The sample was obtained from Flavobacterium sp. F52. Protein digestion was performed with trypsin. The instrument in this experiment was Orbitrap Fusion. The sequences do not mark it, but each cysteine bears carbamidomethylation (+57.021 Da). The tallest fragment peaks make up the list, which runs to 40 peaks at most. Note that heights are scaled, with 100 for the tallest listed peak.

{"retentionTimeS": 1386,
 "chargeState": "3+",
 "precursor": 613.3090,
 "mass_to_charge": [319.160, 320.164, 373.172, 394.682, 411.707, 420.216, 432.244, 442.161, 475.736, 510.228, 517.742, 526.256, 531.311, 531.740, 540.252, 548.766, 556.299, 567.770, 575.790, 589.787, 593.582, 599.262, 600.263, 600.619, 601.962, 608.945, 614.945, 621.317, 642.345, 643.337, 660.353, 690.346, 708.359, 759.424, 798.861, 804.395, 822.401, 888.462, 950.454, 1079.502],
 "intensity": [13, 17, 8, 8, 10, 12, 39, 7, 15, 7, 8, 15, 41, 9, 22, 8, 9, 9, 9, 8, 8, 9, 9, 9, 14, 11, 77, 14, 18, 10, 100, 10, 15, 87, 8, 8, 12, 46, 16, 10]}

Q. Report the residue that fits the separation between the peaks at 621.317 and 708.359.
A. The observed gap, 87.042, agrees with the residue mass of serine (S), 87.032.

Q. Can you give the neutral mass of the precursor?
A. The m/z less the proton mass (1.00728), all multiplied by 3, is 1836.905 Da.

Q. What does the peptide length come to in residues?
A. A total of 16 residues.

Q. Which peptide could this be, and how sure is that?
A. LKDTYSNQEVEVIDGK
Probability correct: 99%

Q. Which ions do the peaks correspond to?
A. y3 319.160; b7^2 411.707; y4 432.244; b8^2 475.736; y5 531.311; b9-NH3^2 531.740; b9^2 540.252; b10^2 589.787; b5 621.317; y6-H2O 642.345; y6-NH3 643.337; y6 660.353; b6-H2O 690.346; b6 708.359; y7 759.424; y14^2 798.861; b7-H2O 804.395; b7 822.401; y8 888.462; b8 950.454; b9 1079.502

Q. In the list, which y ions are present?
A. y3, y4, y5, y6, y7, y8 and y14.

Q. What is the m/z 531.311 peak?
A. The ion observed at m/z 531.311 is y5. It represents the last 5 residues (VIDGK), charge 1+.

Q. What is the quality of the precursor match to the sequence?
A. Calc. m/z 613.3108, error -2.9 ppm.